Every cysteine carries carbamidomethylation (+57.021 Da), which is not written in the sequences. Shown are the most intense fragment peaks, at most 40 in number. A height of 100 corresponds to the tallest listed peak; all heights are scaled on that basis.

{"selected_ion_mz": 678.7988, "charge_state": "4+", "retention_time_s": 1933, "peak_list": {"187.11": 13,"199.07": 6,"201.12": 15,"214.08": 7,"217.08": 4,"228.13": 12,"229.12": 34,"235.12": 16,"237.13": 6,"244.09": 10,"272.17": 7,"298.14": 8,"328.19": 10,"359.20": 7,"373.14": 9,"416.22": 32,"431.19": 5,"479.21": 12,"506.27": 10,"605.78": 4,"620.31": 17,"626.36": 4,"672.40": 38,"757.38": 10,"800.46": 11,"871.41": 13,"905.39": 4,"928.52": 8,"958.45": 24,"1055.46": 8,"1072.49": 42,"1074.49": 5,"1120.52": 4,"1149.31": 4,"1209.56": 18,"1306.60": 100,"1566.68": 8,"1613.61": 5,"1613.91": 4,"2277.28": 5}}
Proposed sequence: LDVQSGSSENEEMPHNSNHNFSPR
Probability correct: 99%
Calculated monoisotopic mass: 2711.1630 Da | Error: +1.1 ppm | Share of listed intensity explained: 69% | Bonds covered: 14 of 23 | Measured neutral mass: 2711.166 Da | Residues whose order the peaks leave open: L1-D2, Q4-E9, N10-E11, E12-M13, P23-R24
Peak annotations:
199.07 int. SE-H2O
201.12 a2
217.08 int. SE
228.13 int. VQ
229.12 b2
235.12 int. PH
244.09 int. EN
272.17 y2
328.19 b3
359.20 y3
373.14 int. ENE
506.27 y4
620.31 y5
757.38 y6
871.41 y7
905.39 y15^2
958.45 y8
1055.46 y9-NH3
1072.49 y9
1209.56 y10
1306.60 y11
1566.68 y13

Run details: This one is from Schistosoma mansoni. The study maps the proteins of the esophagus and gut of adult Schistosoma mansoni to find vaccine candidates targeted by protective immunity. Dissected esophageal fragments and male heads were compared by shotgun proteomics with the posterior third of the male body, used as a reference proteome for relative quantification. Sample conditions: material: esophageal fragment; time: adult, 45 days after mouse infection. The enzyme used for digestion was trypsin.